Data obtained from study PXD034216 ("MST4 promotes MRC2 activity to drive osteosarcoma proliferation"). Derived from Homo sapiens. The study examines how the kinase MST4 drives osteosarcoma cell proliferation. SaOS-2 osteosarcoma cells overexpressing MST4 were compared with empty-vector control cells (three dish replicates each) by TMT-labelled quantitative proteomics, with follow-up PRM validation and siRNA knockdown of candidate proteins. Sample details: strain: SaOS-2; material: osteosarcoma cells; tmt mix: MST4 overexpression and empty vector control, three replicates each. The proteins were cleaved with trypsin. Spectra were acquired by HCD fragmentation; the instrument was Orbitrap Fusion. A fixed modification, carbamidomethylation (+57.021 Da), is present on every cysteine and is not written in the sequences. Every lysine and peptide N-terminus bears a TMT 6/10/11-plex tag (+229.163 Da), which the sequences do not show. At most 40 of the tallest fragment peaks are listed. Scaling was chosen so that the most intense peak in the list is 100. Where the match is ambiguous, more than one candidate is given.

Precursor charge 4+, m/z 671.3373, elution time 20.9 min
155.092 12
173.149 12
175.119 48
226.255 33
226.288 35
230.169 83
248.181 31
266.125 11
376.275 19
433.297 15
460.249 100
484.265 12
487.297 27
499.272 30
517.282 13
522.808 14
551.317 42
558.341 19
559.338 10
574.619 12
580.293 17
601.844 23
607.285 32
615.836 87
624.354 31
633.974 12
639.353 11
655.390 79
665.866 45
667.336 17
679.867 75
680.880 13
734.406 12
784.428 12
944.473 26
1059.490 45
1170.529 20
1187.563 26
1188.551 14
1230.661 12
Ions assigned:
- b8^2, 615.836
- whole tag, 230.169
- y7, 655.390
- b9^2, 679.867
- y1, 175.119
- y10, 1059.490
- b7^2, 551.317
- b10^3, 499.272
- y5, 487.297
- y9, 944.473
- y11, 1187.563
- y11-17, 1170.529
- y6, 558.341
- b12^3, 580.293
- b6^2, 522.808
- b8, 1230.661
- y8, 784.428
- int. QH, 266.125
Likeliest peptide: KEEAGAGEQHQDCEPAAAAVR
Confidence in the match: near certain, 99%
PTMs: only the fixed ones | Calculated monoisotopic mass: 2681.3233 Da | Error: -1.2 ppm | Intensity explained: 57% | Bond coverage: 12 of 20 | Source protein: Ubinuclein-1 (UBN1, Q9NPG3) | Position in protein: 26-46 | Protein's organism: Homo sapiens | Neutral mass: 2681.320 Da